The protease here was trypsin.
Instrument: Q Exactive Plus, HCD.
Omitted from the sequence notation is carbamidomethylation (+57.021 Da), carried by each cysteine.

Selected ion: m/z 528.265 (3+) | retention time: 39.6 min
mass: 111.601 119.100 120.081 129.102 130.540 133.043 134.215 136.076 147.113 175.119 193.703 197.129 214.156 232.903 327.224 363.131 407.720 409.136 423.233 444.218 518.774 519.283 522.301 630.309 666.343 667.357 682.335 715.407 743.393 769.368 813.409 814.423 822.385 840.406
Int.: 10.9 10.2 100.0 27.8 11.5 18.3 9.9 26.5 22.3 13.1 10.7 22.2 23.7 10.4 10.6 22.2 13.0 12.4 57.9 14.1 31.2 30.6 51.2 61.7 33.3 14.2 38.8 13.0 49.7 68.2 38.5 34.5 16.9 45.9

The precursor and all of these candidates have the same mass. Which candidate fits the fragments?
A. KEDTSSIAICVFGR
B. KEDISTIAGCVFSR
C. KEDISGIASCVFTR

Final answer: C, KEDISGIASCVFTR. Matched b and y ion counts: 1 for A, 1 for B and 10 for C.

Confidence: very likely
Peak assignments: {"Imm-F": 120.081, "Imm-C(cam)": 133.043, "y1": 175.119, "b8++": 407.720, "y3": 423.233, "y4": 522.301, "b6": 630.309, "y5": 682.335, "b7": 743.393, "y6": 769.368, "b8": 814.423, "y7-H2O": 822.385, "y7": 840.406}